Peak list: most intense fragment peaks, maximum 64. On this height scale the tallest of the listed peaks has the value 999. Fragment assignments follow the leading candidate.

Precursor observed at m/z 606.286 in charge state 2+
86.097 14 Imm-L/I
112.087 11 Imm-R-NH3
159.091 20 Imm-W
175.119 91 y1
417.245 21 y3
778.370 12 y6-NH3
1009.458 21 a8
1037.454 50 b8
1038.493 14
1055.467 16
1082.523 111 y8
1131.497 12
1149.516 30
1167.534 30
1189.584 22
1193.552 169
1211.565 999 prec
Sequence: ETWVQELER plus a sodium ion in place of a proton (+21.982 Da), site not determined (40%)
Precursor neutral mass: 1210.557 Da

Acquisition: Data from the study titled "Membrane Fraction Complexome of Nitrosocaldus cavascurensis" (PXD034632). Origin (species): Candidatus Nitrosocaldus cavascurensis. The sample: material: cell membrane fraction; medium: freshwater medium with 1 mM ammonium chloride and 1 mM pyruvate; setting: bioreactor batch culture at 68 °C, pH 7.0; extract: n-dodecyl-beta-D-maltoside solubilized membrane proteins, blue-native PAGE gel bands. Cleavage enzyme: trypsin. These spectra were measured on Q Exactive HF. Note that fragments of known charge are reported as if singly charged.